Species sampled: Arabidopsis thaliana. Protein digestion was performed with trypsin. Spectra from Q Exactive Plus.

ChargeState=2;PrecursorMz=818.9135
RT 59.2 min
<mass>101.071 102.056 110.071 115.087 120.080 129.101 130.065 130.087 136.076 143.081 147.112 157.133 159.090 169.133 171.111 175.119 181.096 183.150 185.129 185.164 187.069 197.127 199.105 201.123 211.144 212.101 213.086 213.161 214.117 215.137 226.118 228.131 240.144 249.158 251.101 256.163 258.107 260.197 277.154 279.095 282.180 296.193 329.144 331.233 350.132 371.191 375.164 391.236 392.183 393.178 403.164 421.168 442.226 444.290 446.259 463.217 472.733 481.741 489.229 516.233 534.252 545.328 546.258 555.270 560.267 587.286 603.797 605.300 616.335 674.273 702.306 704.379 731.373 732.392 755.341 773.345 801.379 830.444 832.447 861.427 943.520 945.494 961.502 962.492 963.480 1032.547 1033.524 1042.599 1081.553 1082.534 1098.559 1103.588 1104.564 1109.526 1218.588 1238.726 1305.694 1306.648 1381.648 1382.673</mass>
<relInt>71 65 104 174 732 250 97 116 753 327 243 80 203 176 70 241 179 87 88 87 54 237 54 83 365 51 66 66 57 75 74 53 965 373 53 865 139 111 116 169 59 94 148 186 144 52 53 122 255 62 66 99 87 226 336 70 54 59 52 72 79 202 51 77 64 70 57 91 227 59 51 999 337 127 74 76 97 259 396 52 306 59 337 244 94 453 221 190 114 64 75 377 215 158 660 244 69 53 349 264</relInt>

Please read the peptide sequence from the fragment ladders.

The neutral mass is 1635.812 Da for the 2+ precursor at m/z 818.9135.

y ions: C-terminus first, starting mass water plus a proton (19.018):
y1 147.112: +128.094 = K
y2 260.197: +113.085 = L/I
y3 331.233: +71.036 = A
y4 446.259: +115.026 = D
y5 545.328: +99.069 = V
y7 832.447: +287.119 = possibly T + W
y8 961.502: +129.055 = E
y9 1032.547: +71.045 = A
y10 1103.588: +71.041 = A
What is left from the last y ion to MH+: 533.23 = unidentified residues

b ladder (N-terminus first), start = proton (1.007):
b2 143.081: +142.074 = tentatively A + A
b3 256.163: +113.082 = L/I
b5 534.252: +278.089 = possibly D + Y, or F + M, or M + M(+15.99)
b6 605.300: +71.048 = A

These steps get as far as [142.074 Da]L[278.089 Da]AAE[287.119 Da]VDALK, leaving the gaps open. L = Leu or Ile.

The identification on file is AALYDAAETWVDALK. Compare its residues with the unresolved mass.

AA accounts for the 142.074 gap (calc. 142.074).
YD accounts for the 278.089 gap (calc. 278.090).
TW accounts for the 287.119 gap (calc. 287.127).
Whole peptide: calculated 1635.814 Da, measured 1635.812.

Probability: 0.99
Identified fragments:
m/z 147.112: y1
m/z 260.197: y2
m/z 331.233: y3
m/z 446.259: y4
m/z 545.328: y5
m/z 832.447: y7
m/z 961.502: y8
m/z 1032.547: y9
m/z 1103.588: y10
m/z 1218.588: y11
m/z 1381.648: y12
m/z 143.081: b2
m/z 256.163: b3
m/z 534.252: b5
m/z 605.300: b6
m/z 129.101: y1-H2O
m/z 130.087: y1-NH3
m/z 472.733: y8-NH3++
m/z 587.286: b6-H2O
m/z 115.087: a2
m/z 258.107: internal DAA
m/z 350.132: internal YDA
m/z 392.183: internal LYD
m/z 421.168: internal YDAA
m/z 463.217: internal ALYD
m/z 102.056: Imm-E
m/z 136.076: Imm-Y
m/z 159.090: Imm-W